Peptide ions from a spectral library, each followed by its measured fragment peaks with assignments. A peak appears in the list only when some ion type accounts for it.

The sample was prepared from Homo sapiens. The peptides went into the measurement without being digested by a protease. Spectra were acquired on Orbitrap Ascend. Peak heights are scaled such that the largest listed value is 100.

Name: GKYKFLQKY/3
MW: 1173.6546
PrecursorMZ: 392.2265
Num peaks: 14
120.081 33 imm F
136.076 100 imm Y
182.081 18 y_1
186.124 15 b_2
292.166 16 y_2-H2O
310.177 16 y_2
349.189 6 b_3
420.222 6 y_3-H2O
421.205 9 y_3-NH3
439.235 8 int YKF
551.320 8 y_4
698.386 19 y_5
826.481 19 y_6
989.546 24 y_7
Estimated confidence: 99%

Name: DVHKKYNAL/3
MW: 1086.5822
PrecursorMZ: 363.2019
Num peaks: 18
110.071 41 imm H
132.102 29 y_1
136.076 31 imm Y
187.108 100 a_2
203.139 7 y_2
237.135 8 int VH
266.162 11 int HK
334.152 11 b_3-H2O
352.162 21 b_3
753.405 21 b_6-H2O
771.415 6 b_6
856.470 8 y_7-NH3
868.432 28 b_7-NH3
873.493 16 y_7
885.466 10 b_7
928.503 49 a_8
939.471 22 b_8-NH3
956.495 23 b_8
Estimated confidence: 99%

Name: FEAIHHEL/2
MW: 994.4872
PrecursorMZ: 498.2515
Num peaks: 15
110.071 14 imm H
120.081 83 imm F
132.102 11 y_1
243.134 100 y_2-H2O
249.124 75 a_2
277.119 44 b_2
348.156 21 b_3
398.204 31 y_3
459.246 11 int AIHH
535.263 36 y_4
648.346 17 y_5
719.384 89 y_6
830.411 21 y_7-H2O
848.429 36 y_7
995.495 66 precursor
Estimated confidence: 99%

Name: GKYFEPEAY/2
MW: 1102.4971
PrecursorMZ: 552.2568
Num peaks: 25
120.081 13 imm F
136.076 77 imm Y
182.081 100 y_1
186.124 13 b_2
199.108 19 int EP-CO
227.103 37 int EP
253.118 37 y_2
283.145 7 int YF-CO
298.139 22 int PEA
311.139 7 int YF
361.679 7 b_6++
426.201 6 b_7++
440.180 10 int YFE
468.261 6 a_4
479.213 43 y_4
496.256 16 b_4
607.289 8 b_5-H2O
625.298 46 b_5
722.352 7 b_6
737.312 6 y_6-H2O
823.396 14 a_7
833.388 5 b_7-H2O
851.394 67 b_7
904.418 10 b_8-H2O
922.432 98 b_8
Estimated confidence: 99%